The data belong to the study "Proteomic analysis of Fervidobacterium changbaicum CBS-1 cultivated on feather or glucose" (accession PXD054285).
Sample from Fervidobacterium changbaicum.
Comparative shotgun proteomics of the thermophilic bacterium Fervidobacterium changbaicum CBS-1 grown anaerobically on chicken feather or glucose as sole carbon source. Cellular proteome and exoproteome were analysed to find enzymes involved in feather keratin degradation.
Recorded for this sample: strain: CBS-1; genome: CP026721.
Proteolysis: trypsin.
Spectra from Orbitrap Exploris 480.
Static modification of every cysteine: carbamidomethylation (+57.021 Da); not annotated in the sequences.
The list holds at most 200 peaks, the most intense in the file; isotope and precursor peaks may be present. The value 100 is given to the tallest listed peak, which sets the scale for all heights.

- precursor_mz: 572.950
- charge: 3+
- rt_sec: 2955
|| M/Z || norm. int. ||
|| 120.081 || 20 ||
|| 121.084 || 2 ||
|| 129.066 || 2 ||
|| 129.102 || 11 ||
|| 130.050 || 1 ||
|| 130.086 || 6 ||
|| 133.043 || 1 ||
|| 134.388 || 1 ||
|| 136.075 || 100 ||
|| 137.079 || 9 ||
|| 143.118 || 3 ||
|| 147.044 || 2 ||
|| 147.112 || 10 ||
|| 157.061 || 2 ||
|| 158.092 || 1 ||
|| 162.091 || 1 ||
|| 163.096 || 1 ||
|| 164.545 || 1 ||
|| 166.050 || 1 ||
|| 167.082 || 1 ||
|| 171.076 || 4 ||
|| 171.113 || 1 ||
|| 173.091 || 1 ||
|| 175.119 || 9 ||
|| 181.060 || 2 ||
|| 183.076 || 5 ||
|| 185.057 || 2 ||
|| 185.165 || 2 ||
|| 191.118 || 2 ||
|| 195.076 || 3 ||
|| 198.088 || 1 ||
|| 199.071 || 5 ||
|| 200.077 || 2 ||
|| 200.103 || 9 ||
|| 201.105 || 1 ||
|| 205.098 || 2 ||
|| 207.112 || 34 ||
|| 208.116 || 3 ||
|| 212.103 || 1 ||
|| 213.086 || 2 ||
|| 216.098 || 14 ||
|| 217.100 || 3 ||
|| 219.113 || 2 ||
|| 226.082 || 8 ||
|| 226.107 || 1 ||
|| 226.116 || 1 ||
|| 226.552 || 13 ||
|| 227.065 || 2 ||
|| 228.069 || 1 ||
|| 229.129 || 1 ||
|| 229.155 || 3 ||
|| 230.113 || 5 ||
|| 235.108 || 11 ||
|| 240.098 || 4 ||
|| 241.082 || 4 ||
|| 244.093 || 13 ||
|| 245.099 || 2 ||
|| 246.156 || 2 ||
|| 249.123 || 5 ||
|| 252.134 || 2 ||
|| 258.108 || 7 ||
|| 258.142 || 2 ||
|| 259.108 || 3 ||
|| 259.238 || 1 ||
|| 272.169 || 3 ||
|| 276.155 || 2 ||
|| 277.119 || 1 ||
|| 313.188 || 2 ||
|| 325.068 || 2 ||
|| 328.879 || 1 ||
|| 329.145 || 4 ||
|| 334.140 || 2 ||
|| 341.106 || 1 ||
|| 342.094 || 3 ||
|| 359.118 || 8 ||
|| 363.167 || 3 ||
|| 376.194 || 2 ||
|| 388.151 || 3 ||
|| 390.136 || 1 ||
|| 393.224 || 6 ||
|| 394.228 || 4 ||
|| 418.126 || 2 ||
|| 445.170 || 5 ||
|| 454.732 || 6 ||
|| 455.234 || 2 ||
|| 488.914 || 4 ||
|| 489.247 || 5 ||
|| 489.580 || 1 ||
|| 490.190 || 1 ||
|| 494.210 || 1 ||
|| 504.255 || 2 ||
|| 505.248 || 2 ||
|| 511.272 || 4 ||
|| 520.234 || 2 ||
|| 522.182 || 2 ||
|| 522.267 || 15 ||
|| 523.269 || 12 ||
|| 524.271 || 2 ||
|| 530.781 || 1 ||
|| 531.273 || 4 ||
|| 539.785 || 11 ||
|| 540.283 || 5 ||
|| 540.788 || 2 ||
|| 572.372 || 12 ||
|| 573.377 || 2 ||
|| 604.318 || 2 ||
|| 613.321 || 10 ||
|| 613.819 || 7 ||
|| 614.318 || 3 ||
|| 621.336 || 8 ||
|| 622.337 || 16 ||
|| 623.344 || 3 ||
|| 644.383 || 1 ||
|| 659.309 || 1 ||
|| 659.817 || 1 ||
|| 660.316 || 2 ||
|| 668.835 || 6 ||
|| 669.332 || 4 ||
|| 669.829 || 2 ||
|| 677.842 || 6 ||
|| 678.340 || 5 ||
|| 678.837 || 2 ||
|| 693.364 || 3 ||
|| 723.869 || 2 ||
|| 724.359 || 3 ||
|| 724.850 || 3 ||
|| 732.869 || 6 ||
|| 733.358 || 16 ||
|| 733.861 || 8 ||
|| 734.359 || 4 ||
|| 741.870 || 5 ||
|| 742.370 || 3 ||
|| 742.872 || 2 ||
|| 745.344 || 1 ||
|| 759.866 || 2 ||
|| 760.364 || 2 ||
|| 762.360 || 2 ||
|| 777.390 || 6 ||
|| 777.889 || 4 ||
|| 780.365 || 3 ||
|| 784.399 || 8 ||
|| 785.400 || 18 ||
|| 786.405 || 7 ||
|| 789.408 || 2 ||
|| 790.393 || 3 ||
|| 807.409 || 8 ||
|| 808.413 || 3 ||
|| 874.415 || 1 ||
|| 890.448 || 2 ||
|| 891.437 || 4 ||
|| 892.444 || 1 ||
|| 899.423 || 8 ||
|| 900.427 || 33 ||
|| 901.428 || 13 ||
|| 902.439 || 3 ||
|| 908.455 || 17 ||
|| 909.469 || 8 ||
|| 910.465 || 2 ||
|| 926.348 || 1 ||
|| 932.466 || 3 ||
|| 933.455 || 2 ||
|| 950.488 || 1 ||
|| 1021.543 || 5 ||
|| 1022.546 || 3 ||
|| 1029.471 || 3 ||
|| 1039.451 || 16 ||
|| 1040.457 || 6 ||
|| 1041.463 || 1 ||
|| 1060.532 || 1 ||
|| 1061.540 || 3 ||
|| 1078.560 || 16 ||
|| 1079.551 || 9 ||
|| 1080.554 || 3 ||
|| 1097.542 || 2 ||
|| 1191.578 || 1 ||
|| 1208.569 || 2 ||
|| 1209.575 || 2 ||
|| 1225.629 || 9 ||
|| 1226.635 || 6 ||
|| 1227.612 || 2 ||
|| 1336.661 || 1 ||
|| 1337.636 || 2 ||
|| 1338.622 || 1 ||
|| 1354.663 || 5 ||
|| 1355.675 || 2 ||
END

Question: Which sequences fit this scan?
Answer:
1. YAQEFGLTNNRFEK 99%

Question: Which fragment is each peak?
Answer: Imm-F 120.081; Imm-F+i 121.084; y(1)-H2O 129.102; y(1)-NH3 130.086; Imm-Y 136.075; Imm-Y+i 137.079; internal GL-CO 143.118; y(1) 147.112; internal GL 171.113; internal TN-H2O 198.088; internal AQ 200.103; internal AQ+i 201.105; internal FG 205.098; a(2) 207.112; a(2)+i 208.116; internal TN 216.098; internal TN+i 217.100; internal QE-CO 230.113; b(2) 235.108; internal QE-H2O 240.098; internal EF-CO 249.123; internal QE 258.108; y(2)-H2O 258.142; internal EF-H2O 259.108; y(2) 276.155; internal EF 277.119; internal AQE 329.145; internal EFG 334.140; b(3) 363.167; y(7)^2 454.732; y(7)^2+i 455.234; y(8)^2 511.272; y(9)-H2O^2 530.781; y(9)-NH3^2 531.273; y(9)^2 539.785; y(9)^2+i 540.283; y(9)^2+2i 540.788; y(10)-H2O^2 604.318; y(10)^2 613.321; y(10)^2+i 613.819; y(10)^2+2i 614.318; y(11)-H2O^2 668.835; y(11)-H2O^2+i 669.332; y(11)-H2O^2+2i 669.829; y(11)^2 677.842; y(11)^2+i 678.340; y(11)^2+2i 678.837; y(5) 693.364; y(12)-H2O^2 732.869; y(12)-NH3^2 733.358; y(12)-NH3^2+i 733.861; y(12)-NH3^2+2i 734.359; y(12)^2 741.870; y(12)^2+i 742.370; y(12)^2+2i 742.872; y(13)^2 777.390; y(13)^2+i 777.889; y(6)-H2O 789.408; y(6)-NH3 790.393; y(6) 807.409; y(6)+i 808.413; y(7)-H2O 890.448; y(7)-NH3 891.437; y(7)-NH3+i 892.444; y(7) 908.455; y(8) 1021.543; y(8)+i 1022.546; y(9)-NH3 1061.540; y(9) 1078.560; y(10) 1225.629; y(10)+i 1226.635; y(11)-H2O 1336.661; y(11)-NH3 1337.636; y(11) 1354.663; y(11)+i 1355.675

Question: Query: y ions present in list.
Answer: y1, y2, y5, y6, y7, y8, y9, y10, y11, y12 and y13.

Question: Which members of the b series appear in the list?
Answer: b2 and b3.